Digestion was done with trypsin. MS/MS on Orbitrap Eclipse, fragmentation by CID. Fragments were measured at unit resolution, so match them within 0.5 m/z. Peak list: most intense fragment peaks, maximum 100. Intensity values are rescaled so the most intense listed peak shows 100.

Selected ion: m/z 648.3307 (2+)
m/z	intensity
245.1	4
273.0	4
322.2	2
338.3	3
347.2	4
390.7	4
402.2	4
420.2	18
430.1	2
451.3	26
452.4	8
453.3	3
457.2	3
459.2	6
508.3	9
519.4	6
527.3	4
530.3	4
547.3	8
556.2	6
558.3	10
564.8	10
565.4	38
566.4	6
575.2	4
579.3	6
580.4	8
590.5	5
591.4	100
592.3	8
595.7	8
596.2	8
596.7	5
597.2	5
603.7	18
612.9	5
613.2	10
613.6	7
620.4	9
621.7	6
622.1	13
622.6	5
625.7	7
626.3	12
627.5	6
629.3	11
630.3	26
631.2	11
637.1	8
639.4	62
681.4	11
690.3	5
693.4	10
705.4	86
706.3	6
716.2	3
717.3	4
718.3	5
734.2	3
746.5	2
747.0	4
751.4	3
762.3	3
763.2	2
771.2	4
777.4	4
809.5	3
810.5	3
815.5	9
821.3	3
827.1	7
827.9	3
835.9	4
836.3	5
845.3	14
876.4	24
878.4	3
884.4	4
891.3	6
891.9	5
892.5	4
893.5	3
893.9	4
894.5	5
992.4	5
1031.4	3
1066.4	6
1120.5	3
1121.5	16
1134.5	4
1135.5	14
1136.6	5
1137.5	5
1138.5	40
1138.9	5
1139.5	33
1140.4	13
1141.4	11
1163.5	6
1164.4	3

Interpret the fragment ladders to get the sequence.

The neutral mass of the precursor (m/z 648.3307, 2+) is 1294.647 Da.

The y series is read from the C-terminus and starts from water plus a proton (19.018):
y? 591.4: +572.4 = an unassigned stretch
y? 777.4: +186.0 = possibly W, or A + D, or E + G, or S + V
y? 876.4: +99.0 = V
Last y -> MH+ (whole peptide): 419.3 = D with the terminal +304.21

b series, reading in from the N-terminus, initial value a proton (1.007):
b1 420.2: +419.2 = D with the terminal +304.21
b2 519.4: +99.2 = V
b3 590.5: +71.1 = A
b4 705.4: +114.9 = D
b6 992.4: +287.0 = possibly M + R, or T + W
b7 1121.5: +129.1 = E
Between the last b ion and the whole peptide (MH+ - H2O): 156.1 = R

That gives [TMTpro]-DVAD{287.0}ER; these steps do not settle the rest.

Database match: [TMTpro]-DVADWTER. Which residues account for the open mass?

287.0 = WT (calculated 287.127)
The whole peptide comes to 1294.648 Da, against 1294.647 measured.

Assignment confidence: 0.99
Annotated peaks:
b1	420.2
b2	519.4
b3	590.5
y4	591.4
y4 isotope	592.3
precursor-H2O++	639.4
b4	705.4
y6	777.4
y7	876.4
b6	992.4
b7	1121.5